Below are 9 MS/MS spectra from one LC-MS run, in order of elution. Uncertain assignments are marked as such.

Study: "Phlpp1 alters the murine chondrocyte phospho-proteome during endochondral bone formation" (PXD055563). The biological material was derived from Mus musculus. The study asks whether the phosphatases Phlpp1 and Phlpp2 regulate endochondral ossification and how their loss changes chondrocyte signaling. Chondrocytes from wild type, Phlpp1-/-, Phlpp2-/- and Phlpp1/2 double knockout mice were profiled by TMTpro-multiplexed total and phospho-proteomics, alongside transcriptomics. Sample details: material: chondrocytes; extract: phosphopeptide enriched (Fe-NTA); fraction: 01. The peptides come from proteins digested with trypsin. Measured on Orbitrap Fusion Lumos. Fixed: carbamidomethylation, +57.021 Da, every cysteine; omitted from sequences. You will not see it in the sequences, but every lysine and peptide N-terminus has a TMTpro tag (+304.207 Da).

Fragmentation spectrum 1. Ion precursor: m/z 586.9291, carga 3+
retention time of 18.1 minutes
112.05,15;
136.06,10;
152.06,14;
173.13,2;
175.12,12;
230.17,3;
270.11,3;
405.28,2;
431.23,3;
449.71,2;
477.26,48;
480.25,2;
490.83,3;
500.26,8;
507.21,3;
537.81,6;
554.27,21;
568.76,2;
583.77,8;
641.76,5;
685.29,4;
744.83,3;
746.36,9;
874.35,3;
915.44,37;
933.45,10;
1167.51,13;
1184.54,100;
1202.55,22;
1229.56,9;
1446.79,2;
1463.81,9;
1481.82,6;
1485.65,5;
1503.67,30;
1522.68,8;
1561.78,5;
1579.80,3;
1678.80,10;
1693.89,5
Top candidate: GDPGDSGRDS[+79.9663]QQR (highly likely, 85%)
Precursor error: +0.0 ppm
Assignments:
175.12,y1
270.11,internal-DPG
431.23,y3
477.26,b2
500.26,y4-H3PO4
507.21,y8++
554.27,prec-H3PO4+++
641.76,y11++
746.36,b5
915.44,y8-H3PO4
1184.54,y11-H3PO4

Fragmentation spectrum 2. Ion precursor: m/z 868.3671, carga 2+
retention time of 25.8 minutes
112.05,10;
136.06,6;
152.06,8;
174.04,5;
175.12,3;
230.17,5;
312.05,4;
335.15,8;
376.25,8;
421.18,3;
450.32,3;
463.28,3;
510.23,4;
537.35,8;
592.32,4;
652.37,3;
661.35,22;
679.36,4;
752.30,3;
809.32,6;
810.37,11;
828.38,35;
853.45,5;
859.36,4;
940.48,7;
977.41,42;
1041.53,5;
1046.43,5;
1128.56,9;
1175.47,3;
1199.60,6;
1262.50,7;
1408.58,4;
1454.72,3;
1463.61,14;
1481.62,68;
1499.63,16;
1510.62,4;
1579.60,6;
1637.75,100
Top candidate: ASES[+79.9663]PAGGGSSECR (almost certain, 99%)
Precursor error: -0.5 ppm
Assignments:
175.12,y1
335.15,y2
376.25,b1
463.28,b2
592.32,b3
661.35,b4-H3PO4
752.30,y7
809.32,y8
859.36,prec-H2O++
977.41,y10
1046.43,y11-H3PO4
1175.47,y12-H3PO4
1262.50,y13-H3PO4

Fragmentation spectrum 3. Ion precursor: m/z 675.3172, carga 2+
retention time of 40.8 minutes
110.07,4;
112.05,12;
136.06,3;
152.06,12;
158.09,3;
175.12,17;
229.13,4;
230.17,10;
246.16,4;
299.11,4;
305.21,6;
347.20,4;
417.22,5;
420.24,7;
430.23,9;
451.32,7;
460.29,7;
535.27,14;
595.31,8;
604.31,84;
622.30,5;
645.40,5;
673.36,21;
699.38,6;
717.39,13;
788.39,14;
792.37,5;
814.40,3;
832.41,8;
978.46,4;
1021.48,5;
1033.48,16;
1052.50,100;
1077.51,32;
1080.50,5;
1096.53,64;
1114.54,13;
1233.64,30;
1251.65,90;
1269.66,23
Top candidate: DDSTS[+79.9663]LTAR (about even, 60%); else DDST[+79.9663]SLTAR (less likely, 30%)
The fragments leave the site open.
Assignments, assuming the first:
158.09,y1-NH3
175.12,y1
229.13,y2-NH3
246.16,y2
305.21,tag ion
347.20,y3
420.24,b1
460.29,y4
535.27,b2
622.30,b3
717.39,y7-H3PO4
792.37,b5-H3PO4
832.41,y8-H3PO4

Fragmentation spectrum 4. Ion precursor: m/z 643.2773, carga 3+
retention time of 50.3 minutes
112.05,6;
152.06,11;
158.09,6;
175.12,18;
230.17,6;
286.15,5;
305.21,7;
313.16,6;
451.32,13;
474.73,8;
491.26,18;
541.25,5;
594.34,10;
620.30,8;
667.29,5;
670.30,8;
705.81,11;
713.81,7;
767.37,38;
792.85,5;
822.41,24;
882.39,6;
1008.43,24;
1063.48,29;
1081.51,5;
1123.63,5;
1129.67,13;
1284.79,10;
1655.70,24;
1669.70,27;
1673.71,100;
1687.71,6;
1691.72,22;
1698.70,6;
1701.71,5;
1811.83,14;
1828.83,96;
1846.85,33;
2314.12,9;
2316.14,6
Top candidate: DRMDGS[+79.9663]DFESTGAR (almost certain, 99%)
Precursor error: -0.2 ppm
Assignments:
158.09,y1-NH3
175.12,y1
286.15,y3-NH3
305.21,tag ion
474.73,b6-H3PO4++
491.26,y5
620.30,y6
670.30,b9-H3PO4++
705.81,y13-H3PO4++
713.81,b10-H3PO4++
767.37,y7
792.85,b12-H3PO4++
822.41,b4
882.39,y8
1008.43,y10-H3PO4
1063.48,b7-H3PO4

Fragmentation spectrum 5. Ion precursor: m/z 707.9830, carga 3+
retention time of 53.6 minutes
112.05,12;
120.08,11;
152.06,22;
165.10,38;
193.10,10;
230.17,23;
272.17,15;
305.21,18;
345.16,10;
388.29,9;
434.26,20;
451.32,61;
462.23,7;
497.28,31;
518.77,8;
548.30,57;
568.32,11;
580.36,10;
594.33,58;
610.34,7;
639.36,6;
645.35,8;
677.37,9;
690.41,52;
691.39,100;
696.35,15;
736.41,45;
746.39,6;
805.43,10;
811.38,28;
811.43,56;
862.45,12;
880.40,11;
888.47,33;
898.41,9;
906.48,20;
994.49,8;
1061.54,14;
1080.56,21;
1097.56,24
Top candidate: EDFDSTSSSST[+79.9663]PPQPR (more likely than not, 65%); else EDFDSTSSS[+79.9663]STPPQPR (less likely, 10%); else EDFDSTSSSS[+79.9663]TPPQPR (less likely, 10%); else EDFDSTS[+79.9663]SSSTPPQPR (less likely, 5%)
The fragments leave the site open.
Assignments, assuming the first:
120.08,imm(F)
272.17,y2
305.21,tag ion
434.26,b1
497.28,y4
594.33,y5
677.37,y6-H3PO4
696.35,b3
811.38,b4
880.40,b5-H2O
898.41,b5

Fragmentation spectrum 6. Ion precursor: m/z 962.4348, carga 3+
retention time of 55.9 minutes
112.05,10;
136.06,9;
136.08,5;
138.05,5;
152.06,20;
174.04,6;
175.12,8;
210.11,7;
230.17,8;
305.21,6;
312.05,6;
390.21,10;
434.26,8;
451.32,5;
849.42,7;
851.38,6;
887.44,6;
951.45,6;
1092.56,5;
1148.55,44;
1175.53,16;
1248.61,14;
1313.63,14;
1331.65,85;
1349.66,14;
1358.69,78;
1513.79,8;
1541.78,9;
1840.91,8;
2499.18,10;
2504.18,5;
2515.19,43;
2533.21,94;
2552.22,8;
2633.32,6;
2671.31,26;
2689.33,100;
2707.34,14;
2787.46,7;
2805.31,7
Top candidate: EQGTESRSS[+79.9663]T[+79.9663]PLPTVSSSAENTR (about even, 45%); else EQGTESRS[+79.9663]ST[+79.9663]PLPTVSSSAENTR (less likely, 35%); else EQGTES[+79.9663]RSST[+79.9663]PLPTVSSSAENTR (less likely, 5%)
The fragments leave the site open.
Assignments, assuming the first:
175.12,y1
305.21,tag ion
390.21,y3
434.26,b1
849.42,b5
851.38,y8
1092.56,b7
1148.55,y11
1248.61,b9-H3PO4
1358.69,y13

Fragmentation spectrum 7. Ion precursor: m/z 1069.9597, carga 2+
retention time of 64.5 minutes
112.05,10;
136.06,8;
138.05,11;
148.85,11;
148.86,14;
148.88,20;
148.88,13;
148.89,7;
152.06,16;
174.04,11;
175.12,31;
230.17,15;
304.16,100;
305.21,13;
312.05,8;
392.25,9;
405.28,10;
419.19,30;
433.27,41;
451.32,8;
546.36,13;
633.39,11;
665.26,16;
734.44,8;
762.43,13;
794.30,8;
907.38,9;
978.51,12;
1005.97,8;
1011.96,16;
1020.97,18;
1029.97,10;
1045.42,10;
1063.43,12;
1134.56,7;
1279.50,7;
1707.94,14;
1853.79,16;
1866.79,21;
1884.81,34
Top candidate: QLSESESS[+79.9663]LEMDDER (more likely than not, 70%); else QLSESES[+79.9663]SLEMDDER (less likely, 25%)
The fragments leave the site open.
Assignments, assuming the first:
175.12,y1
304.16,y2
305.21,tag ion
405.28,a1
419.19,y3
433.27,b1
546.36,b2
633.39,b3
665.26,y5
734.44,a4
762.43,b4
794.30,y6
907.38,y7
978.51,b6
1020.97,prec-H3PO4++
1063.43,y9-H3PO4
1134.56,b8-H3PO4
1279.50,y11-H3PO4

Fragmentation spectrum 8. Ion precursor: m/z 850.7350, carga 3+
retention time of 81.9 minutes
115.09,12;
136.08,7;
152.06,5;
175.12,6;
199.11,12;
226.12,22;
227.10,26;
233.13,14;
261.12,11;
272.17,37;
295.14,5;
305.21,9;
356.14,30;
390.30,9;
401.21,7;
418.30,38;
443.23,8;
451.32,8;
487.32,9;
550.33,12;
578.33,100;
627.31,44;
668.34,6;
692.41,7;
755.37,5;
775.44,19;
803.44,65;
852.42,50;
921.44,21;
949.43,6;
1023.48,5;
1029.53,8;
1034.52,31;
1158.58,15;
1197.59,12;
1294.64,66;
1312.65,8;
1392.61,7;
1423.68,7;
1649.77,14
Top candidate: LCPQPEEPYLS[+79.9663]PQPEEPR (almost certain, 99%)
Precursor error: -0.1 ppm
Assignments:
136.08,imm(Y)
175.12,y1
199.11,internal-PE-CO
226.12,internal-PQ
227.10,internal-PE
233.13,internal-PY-CO
261.12,internal-PY
272.17,y2
305.21,tag ion
356.14,internal-PEE
390.30,a1
401.21,y3
418.30,b1
550.33,a2
578.33,b2
627.31,y5
755.37,y6
775.44,a4
803.44,b4
852.42,y7
921.44,y8-H3PO4
1029.53,b6
1034.52,y9-H3PO4
1158.58,b7
1197.59,y10-H3PO4
1294.64,y11-H3PO4
1392.61,y11
1423.68,y12-H3PO4
1649.77,y14-H3PO4

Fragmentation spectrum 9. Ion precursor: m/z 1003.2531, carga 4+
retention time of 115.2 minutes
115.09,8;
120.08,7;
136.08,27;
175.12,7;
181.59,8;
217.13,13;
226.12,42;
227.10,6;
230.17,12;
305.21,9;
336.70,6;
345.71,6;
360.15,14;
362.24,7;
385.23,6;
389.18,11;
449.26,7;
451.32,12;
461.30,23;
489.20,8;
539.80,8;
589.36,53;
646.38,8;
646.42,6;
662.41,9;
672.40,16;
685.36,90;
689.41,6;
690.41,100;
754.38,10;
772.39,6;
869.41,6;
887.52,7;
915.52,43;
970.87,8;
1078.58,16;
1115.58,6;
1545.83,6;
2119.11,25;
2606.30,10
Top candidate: GVQTPQYLNPFDEPETFVMIKDS[+79.9663]PPQSTR (highly likely, 90%)
Precursor error: +0.1 ppm
Assignments:
120.08,imm(F)
136.08,imm(Y)
175.12,y1
226.12,internal-PQ
227.10,internal-EP
305.21,tag ion
360.15,internal-PFD
362.24,b1
389.18,internal-PQY
461.30,b2
489.20,internal-PFDE
589.36,b3
662.41,a4
672.40,b4-H2O
685.36,y6
690.41,b4
754.38,y7-H3PO4
869.41,y8-H3PO4
887.52,a6
915.52,b6
1078.58,b7
1545.83,y11-H3PO4
2119.11,y16-H3PO4